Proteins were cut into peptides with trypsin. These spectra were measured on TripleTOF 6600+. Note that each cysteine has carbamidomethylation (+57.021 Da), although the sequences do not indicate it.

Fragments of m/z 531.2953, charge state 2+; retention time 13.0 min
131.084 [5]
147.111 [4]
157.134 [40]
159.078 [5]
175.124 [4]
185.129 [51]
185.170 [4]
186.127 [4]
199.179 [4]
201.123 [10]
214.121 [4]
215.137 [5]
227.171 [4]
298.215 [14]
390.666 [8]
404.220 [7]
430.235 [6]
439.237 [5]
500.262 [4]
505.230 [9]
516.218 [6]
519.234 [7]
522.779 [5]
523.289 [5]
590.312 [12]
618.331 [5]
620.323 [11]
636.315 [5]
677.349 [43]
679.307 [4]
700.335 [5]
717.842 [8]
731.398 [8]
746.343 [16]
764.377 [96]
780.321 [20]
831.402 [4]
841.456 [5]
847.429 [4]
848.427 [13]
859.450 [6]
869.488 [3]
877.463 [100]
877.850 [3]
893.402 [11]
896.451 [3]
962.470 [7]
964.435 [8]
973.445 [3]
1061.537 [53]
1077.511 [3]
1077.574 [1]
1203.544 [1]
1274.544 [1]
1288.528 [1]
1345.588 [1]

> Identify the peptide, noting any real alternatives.
ALLSSSVEGAK
ID confidence: 99%

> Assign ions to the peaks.
y1+ = 147.11, a2+ = 157.13, b2+ = 185.13, y2-NH3+ = 201.12, b3+ = 298.22, y4+ = 404.22, y9-H2O++ = 430.24, y9++ = 439.24, prec-NH3++ = 522.78, y6+ = 590.31, y7+ = 677.35, y8+ = 764.38, y9-H2O+ = 859.45, y9+ = 877.46
Further peaks fit a co-eluting peptide: TGYGHIAITCDDAAK, 3+, precursor 531.58. Ions: b2+ = 159.08, b5+ = 516.22, y7+ = 780.32, y8+ = 893.40, y9+ = 964.44